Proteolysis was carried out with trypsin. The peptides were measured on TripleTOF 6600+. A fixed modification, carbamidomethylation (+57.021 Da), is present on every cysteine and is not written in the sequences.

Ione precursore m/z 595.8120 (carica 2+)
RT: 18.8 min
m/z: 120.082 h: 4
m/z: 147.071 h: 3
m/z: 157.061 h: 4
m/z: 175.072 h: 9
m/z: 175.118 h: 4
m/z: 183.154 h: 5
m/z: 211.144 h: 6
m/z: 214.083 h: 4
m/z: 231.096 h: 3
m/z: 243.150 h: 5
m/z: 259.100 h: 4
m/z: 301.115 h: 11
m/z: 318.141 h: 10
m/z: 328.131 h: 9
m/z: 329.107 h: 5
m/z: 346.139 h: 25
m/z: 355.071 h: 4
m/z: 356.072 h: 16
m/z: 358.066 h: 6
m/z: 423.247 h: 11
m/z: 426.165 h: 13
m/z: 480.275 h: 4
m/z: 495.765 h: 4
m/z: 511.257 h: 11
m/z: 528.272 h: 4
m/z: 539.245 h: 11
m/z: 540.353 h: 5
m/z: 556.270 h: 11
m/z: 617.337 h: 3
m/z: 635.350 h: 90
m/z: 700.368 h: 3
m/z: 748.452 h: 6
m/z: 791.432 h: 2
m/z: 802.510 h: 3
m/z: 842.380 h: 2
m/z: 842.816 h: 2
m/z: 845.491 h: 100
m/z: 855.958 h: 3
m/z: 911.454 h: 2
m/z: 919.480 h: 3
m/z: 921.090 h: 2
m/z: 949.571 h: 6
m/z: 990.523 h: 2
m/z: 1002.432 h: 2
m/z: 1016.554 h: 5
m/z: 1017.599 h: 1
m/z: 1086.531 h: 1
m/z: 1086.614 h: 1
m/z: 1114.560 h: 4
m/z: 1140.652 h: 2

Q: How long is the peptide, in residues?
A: The peptide is 11 residues long.

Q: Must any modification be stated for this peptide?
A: No, there is none to report.

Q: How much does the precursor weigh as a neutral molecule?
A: 1189.609 Da, which is the difference m/z − 1.00728 multiplied by 2.

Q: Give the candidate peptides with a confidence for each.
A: SSGNPIPSLYR
Probability: 0.99
Competing matches: none

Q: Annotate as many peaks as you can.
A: 175.118: y1, 635.350: y5, 845.491: y7, 423.247: y7^2, 480.275: y8^2, 1016.554: y9, 175.072: b2, 346.139: b4, 556.270: b6, 617.337: y5-18, 157.061: b2-18, 214.083: b3-18, 328.131: b4-18, 329.107: b4-17, 426.165: b5-17, 539.245: b6-17, 318.141: a4, 211.144: int PI

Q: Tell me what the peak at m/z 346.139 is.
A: The identity of the m/z 346.139 peak is b4: the first 4 residues (SSGN), charge 1+.

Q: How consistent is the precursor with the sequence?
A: m/z calculated: 595.8118. Resulting error: +0.3 ppm.

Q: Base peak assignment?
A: You are looking at y7 at m/z 845.491, which corresponds to the last 7 residues (PIPSLYR), charge 1+.